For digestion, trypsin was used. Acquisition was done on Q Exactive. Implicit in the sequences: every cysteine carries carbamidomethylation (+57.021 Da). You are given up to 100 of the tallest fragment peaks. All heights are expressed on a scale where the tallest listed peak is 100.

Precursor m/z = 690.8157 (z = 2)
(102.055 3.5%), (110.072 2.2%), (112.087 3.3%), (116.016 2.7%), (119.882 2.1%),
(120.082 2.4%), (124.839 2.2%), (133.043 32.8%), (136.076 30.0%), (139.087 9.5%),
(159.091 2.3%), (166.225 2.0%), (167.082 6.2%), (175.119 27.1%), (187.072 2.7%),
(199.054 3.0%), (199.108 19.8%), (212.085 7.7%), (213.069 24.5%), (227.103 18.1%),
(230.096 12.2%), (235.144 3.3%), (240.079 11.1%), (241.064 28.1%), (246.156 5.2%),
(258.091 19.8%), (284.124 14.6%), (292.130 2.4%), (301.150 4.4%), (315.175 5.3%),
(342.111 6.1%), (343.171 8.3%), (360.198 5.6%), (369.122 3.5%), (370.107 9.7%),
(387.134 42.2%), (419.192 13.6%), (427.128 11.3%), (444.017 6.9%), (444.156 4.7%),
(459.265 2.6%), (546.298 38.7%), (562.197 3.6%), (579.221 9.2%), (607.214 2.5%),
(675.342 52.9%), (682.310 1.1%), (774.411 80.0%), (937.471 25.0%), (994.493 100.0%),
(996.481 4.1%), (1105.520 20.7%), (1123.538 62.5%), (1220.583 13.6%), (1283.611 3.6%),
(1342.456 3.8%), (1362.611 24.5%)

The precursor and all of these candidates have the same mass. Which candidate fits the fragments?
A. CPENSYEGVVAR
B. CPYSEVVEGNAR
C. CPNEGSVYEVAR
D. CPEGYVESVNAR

Option D: CPEGYVESVNAR. The number of matched b and y ions is 7 for A, 6 for B, 5 for C and 15 for D.

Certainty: 99%
Fragment matches:
102.055 → imm E
112.087 → imm R-NH3
133.043 → a1
136.076 → imm Y
175.119 → y1
187.072 → internal-EG
199.108 → internal-PE-CO
227.103 → internal-PE
230.096 → a2
240.079 → b2-H2O
246.156 → y2
258.091 → b2
284.124 → internal-PEG
301.150 → internal-SVN
343.171 → y3-NH3
360.198 → y3
369.122 → b3-H2O
387.134 → b3
444.156 → b4
459.265 → y4
546.298 → y5
579.221 → a5
607.214 → b5
675.342 → y6
774.411 → y7
937.471 → y8
994.493 → y9
1105.520 → y10-H2O
1123.538 → y10
1220.583 → y11